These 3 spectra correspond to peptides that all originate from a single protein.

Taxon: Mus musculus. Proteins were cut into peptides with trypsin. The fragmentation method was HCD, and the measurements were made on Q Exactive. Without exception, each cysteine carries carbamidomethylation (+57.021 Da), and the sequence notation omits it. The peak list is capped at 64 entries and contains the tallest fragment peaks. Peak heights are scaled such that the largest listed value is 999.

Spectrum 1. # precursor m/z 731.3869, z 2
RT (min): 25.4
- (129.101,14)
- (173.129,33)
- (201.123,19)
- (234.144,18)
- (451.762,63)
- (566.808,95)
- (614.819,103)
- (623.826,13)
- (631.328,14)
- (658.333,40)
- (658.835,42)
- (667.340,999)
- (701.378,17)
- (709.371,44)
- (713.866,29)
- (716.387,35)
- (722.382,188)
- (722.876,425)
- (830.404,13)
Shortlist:
  SLETENRRLESK, 99%
Identified fragments: 129.101 is y1-H2O, 173.129 is a2, 201.123 is b2, 234.144 is y2, 451.762 is y7++, 566.808 is y9++, 614.819 is b10++, 631.328 is y10++, 658.333 is b11++, 658.835 is b11++ 13C, 722.382 is parent-H2O++, 722.876 is parent-NH3++, 830.404 is b7

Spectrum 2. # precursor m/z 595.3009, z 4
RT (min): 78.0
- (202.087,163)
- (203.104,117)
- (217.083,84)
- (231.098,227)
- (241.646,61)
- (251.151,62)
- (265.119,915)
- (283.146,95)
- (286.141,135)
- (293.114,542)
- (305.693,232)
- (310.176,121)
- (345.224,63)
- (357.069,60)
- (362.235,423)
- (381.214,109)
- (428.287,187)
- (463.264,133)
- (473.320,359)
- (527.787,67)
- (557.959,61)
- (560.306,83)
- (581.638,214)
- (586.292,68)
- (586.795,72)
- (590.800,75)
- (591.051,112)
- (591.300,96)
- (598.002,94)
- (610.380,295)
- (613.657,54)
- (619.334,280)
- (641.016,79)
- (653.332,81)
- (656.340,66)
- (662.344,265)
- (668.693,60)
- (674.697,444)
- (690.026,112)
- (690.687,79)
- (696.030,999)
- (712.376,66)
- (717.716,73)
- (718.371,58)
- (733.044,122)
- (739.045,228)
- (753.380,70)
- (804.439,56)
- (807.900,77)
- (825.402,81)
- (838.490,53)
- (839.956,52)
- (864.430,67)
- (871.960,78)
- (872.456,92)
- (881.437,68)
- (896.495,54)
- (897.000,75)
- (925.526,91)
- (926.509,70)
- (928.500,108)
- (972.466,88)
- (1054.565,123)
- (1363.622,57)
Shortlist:
  YETELAM[Oxidation]RQSVESDIHGLRK, 99%
Identified fragments: 203.104 is int ET-CO, 217.083 is int ES, 231.098 is int ET, 251.151 is int IH, 265.119 is a2, 293.114 is b2, 305.693 is y5++, 362.235 is y6++, 463.264 is y8++, 473.320 is y4, 527.787 is y9++, 557.959 is y14+++, 581.638 is y15+++, 590.800 is parent-H2O++++, 591.051 is parent-H2O++++ 13C, 591.300 is parent-H2O++++ 13C2, 610.380 is y5, 619.334 is y16+++, 662.344 is y17+++, 696.030 is y18+++, 739.045 is y19+++, 838.490 is y7, 839.956 is y15-CH4SO++, 871.960 is y15++, 872.456 is y15++ 13C, 896.495 is y16-CH4SO++, 897.000 is y16-CH4SO++ 13C, 925.526 is y8, 928.500 is y16++, 1054.565 is y9

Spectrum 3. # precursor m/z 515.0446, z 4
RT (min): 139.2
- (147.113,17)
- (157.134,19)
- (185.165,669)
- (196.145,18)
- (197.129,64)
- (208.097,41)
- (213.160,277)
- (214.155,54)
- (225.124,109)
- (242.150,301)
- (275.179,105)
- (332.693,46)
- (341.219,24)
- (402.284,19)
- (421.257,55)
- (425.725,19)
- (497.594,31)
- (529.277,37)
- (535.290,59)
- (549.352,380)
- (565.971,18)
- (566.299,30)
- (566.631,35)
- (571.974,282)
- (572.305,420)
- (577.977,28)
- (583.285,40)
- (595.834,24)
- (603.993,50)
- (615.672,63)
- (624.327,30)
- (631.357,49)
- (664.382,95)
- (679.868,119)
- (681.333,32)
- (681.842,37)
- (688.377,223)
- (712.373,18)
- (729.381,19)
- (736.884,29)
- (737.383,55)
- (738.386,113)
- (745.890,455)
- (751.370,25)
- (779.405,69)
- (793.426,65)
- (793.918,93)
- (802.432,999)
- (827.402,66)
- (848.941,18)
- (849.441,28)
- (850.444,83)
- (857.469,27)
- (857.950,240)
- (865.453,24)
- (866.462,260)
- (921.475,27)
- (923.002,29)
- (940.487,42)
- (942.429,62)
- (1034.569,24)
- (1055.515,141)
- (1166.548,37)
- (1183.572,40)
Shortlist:
  IVLQIDNARLAADDFRVK, 99%
Identified fragments: 147.113 is y1, 185.165 is a2, 213.160 is b2, 214.155 is int LQ-CO, 242.150 is int LQ, 275.179 is y4++, 332.693 is y5++, 341.219 is int VLQ, 402.284 is y3, 425.725 is y7++, 497.594 is y13+++, 535.290 is y14+++, 549.352 is y4, 577.977 is y15+++, 595.834 is y10++, 615.672 is y16+++, 631.357 is y11++, 664.382 is y5, 679.868 is y12-NH3++, 688.377 is y12++, 736.884 is y13-H2O++, 737.383 is y13-NH3++, 745.890 is y13++, 779.405 is y6, 793.426 is y14-H2O++, 793.918 is y14-NH3++, 802.432 is y14++, 850.444 is y7, 857.950 is y15-NH3++, 866.462 is y15++, 921.475 is y8, 923.002 is y16++, 1034.569 is y9

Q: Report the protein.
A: Keratin, type I cytoskeletal 18 (Krt18, P05784).

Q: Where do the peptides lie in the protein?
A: SLETENRRLESK (92-103), IVLQIDNARLAADDFRVK (143-160), YETELAMRQSVESDIHGLRK (161-180).

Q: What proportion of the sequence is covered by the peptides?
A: They cover 50 of 423 residues (12%).